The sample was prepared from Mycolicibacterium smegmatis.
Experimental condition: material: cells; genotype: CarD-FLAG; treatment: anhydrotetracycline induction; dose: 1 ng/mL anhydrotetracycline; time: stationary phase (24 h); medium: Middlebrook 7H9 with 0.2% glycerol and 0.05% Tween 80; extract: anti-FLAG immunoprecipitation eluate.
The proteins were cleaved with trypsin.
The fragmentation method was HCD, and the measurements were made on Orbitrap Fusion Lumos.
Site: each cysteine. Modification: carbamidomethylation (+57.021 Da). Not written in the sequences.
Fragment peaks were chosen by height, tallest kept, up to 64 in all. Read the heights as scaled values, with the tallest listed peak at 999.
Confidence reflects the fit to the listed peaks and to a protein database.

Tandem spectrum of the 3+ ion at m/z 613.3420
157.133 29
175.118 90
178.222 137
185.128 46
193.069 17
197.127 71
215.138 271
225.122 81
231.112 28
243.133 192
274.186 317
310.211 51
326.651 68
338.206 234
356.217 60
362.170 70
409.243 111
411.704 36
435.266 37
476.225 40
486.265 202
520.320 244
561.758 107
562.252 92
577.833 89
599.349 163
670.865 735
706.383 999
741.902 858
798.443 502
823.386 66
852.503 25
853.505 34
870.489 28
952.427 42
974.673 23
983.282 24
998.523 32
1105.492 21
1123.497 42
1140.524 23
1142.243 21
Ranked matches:
1. ELLAAGEDAVGSALPLRR - 0.90
Modifications: none; Chemical formula: C79H136N24O26; Theoretical neutral mass: 1837.0058 Da; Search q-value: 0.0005; Protein's organism: Mycolicibacterium smegmatis; Order not shown by the fragments: E1-L2, G6-E7, A9-V10, G11-R17
Fragment matches: 175.118 = y1, 435.266 = y8²⁺, 520.320 = y10²⁺, 577.833 = y11²⁺, 670.865 = y13²⁺, 706.383 = y14²⁺, 741.902 = y15²⁺, 798.443 = y16²⁺, 243.133 = b2, 356.217 = b3, 852.503 = y8-NH3, 225.122 = b2-H2O, 338.206 = b3-H2O, 409.243 = b4-H2O, 215.138 = a2, 157.133 = int LA-CO, 185.128 = int LA
Apparently also in the isolation window: QFWAHAVENGVLPDVR, charge 3, m/z 613.32; its peaks: 274.186 = y2, 486.265 = y4, 599.349 = y5, 998.523 = y9, 1140.524 = b10